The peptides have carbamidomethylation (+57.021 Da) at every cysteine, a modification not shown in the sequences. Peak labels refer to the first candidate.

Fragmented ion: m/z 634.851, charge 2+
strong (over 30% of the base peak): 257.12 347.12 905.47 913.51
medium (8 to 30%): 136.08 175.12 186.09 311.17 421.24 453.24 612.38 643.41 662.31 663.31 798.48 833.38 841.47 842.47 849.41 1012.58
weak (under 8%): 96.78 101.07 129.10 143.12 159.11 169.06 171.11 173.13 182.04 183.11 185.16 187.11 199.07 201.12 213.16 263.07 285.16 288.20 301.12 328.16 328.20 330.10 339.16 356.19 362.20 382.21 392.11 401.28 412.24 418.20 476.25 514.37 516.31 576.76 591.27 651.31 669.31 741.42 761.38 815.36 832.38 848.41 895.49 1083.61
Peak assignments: 169.06: b2-NH3 | 175.12: y1 | 186.09: b2 | 257.12: b3 | 285.16: internal NAV | 328.20: a4 | 339.16: b4-NH3 | 356.19: b4 | 612.38: y5 | 741.42: y6 | 842.47: y7 | 895.49: y8-H2O | 913.51: y8 | 1012.58: y9 | 1083.61: y10
Proposed peptides:
- ANAVATEPILNR 98%
Modifications: none
Bonds covered: 7 of 11
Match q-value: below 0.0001
Order taken from the database: A1-N2, P8-N11

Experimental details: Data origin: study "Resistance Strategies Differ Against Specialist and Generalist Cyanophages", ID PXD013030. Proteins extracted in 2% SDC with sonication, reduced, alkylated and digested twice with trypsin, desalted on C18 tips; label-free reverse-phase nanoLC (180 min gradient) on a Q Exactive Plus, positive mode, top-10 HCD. Recorded for this sample: organism: Synechococcus; treatment: cyanophage infection. Peptides were generated by digestion with trypsin. Acquired with HCD fragmentation.